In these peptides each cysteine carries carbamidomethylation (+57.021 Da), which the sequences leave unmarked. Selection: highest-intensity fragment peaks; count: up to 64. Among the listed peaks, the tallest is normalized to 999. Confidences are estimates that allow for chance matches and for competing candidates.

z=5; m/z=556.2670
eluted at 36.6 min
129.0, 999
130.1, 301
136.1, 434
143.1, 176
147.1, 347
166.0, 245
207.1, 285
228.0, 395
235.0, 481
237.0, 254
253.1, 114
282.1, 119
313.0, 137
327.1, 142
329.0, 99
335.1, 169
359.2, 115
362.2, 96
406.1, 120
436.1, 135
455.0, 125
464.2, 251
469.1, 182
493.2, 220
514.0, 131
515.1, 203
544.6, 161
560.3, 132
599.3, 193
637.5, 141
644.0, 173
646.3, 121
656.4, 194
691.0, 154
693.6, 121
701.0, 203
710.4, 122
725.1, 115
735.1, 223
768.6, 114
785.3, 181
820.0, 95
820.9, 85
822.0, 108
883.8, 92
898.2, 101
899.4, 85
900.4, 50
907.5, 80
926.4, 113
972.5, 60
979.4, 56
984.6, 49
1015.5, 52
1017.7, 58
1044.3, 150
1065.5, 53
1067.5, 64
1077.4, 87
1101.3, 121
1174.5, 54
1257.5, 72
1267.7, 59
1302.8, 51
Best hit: LGGLVHPHDGQCHLNDKNEYSASTK [99%]
Modified residues: only the fixed ones | Elemental formula: C117H181N37O40S | Theoretical neutral mass: 2776.2987 Da | Precursor error: -0.0 ppm | Cleavages seen: 9 of 24 | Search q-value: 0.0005 | Source protein: Integrin beta (itgb5, Q1MSX8) | Protein positions: 315-339 | Species: Danio rerio | Observed mass: 2776.299 Da
Fragment matches:
129.0	y1-H2O
136.1	immonium Y
143.1	a2
147.1	y1
228.0	b3
335.1	y3
406.1	y4
493.2	y5
646.3	a7
785.3	y7
898.2	y15^2+
926.4	b9
1101.3	y19^2+

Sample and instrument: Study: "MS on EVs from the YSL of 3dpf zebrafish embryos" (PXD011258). This sample is of Danio rerio origin. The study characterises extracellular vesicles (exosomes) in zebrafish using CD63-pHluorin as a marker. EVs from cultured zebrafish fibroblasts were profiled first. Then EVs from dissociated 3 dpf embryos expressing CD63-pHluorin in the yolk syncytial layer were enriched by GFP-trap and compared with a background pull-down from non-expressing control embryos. Proteins were digested with trypsin. The instrument in this experiment was LTQ Orbitrap; ions were fragmented by HCD. MS2 resolution: low (0.5 m/z tolerance).